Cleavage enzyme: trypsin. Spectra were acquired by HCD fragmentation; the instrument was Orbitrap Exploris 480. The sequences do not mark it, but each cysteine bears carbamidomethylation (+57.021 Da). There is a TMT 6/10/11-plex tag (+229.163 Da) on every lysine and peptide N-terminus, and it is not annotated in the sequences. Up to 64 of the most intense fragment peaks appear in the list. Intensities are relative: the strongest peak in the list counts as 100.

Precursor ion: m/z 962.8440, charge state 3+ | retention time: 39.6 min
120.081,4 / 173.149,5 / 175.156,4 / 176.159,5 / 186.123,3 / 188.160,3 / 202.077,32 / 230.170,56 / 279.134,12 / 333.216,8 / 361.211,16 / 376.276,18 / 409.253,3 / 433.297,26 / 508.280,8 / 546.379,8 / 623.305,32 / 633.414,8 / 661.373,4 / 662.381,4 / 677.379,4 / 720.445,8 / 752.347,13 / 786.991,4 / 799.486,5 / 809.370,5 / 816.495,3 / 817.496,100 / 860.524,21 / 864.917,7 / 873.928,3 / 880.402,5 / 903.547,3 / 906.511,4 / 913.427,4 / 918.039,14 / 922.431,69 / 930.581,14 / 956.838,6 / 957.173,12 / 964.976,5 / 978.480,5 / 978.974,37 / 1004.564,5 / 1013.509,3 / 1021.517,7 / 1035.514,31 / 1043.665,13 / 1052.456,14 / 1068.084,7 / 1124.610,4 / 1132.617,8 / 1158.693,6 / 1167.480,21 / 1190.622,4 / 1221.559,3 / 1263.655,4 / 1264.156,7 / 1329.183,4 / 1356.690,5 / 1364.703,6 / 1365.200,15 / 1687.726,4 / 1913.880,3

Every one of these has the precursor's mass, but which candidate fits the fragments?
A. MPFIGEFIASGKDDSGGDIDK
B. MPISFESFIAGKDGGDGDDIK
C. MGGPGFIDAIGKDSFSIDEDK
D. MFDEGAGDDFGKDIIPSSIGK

The answer is D, MFDEGAGDDFGKDIIPSSIGK. The b and y ions that match come to 4 for A, 4 for B, 4 for C and 28 for D.

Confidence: 0.99
Matched peaks: y6 (817.496), b13 2+ (922.431), whole tag (230.170), b14 2+ (978.974), b3 (623.305), b15 2+ (1035.514), y2 (433.297), y12 2+ (860.524), b9 (1167.480), y1 (376.276), b1 (361.211), y7 (930.581), b8 (1052.456), y13 2+ (918.039), b4 (752.347), y8 (1043.665), precursor-NH3 3+ (957.173), y5 (720.445), y4 (633.414), a1 (333.216), y18 2+ (1132.617), b2 (508.280), y3 (546.379), y17 2+ (1068.084), y20 2+ isotope (1264.156), b12 2+ (864.917), y9 (1158.693), precursor-H2O 3+ (956.838), b6 (880.402), b5 (809.370), y6-H2O (799.486), b13-H2O 2+ (913.427), y11 2+ (786.991), y20 2+ (1263.655), immonium F (120.081), internal DFGK (677.379), y6 2+ (409.253)